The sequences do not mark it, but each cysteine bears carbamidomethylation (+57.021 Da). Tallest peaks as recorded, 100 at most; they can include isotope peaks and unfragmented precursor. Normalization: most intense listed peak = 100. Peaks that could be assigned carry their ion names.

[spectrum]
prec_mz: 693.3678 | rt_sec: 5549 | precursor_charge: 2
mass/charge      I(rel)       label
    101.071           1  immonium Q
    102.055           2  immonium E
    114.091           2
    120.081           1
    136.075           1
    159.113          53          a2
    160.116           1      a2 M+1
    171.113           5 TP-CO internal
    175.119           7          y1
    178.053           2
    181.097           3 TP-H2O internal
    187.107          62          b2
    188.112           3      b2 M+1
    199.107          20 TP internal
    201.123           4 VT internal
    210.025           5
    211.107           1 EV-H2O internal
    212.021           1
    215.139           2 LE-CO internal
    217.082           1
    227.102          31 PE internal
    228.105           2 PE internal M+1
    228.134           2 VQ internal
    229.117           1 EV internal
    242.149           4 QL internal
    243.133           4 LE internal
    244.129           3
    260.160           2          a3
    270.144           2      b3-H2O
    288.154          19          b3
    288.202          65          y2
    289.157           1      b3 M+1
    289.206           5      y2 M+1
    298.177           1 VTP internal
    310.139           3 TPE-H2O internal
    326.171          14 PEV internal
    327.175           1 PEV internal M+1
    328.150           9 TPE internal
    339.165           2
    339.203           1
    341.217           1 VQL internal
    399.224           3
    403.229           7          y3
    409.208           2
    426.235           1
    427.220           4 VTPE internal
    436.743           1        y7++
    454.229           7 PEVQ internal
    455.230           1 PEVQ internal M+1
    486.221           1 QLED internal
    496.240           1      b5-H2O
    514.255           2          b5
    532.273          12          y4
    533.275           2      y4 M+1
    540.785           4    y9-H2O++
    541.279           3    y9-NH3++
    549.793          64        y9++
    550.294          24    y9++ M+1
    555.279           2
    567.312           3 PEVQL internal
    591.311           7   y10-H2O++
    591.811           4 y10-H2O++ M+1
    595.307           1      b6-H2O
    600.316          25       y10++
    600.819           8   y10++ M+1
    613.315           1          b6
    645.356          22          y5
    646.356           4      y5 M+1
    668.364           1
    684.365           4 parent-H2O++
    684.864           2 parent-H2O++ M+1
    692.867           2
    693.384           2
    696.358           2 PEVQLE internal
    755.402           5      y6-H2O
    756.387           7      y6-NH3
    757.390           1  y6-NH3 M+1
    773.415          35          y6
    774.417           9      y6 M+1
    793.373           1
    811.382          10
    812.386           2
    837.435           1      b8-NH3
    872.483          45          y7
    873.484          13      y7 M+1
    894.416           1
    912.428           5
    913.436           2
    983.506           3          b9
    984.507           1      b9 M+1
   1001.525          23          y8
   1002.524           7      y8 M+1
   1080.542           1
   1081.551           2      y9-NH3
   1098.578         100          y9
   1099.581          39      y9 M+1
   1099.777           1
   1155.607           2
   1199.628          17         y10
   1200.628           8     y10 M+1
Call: SVTPEVQLEDLR
Estimated confidence: near certain
Other candidates: none
Modifications: none | Chemical formula: C59H100N16O22 | Monoisotopic mass: 1384.7198 Da | Explained intensity: 94% | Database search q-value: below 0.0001 | From protein: Pyoverdine synthetase D (pvdD, Q9I182) | Position in protein: 1459-1470 | Protein's organism: Pseudomonas aeruginosa | Precursor neutral mass: 1384.721 Da

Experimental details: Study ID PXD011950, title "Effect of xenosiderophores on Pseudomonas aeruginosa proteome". Material from Pseudomonas aeruginosa PAO1 was analysed. Conditions of this sample: strain: PAO1; material: cell lysate; medium: iron-starvation medium. Peptides were produced with trypsin as the protease. Tandem mass spectra were obtained on Q Exactive.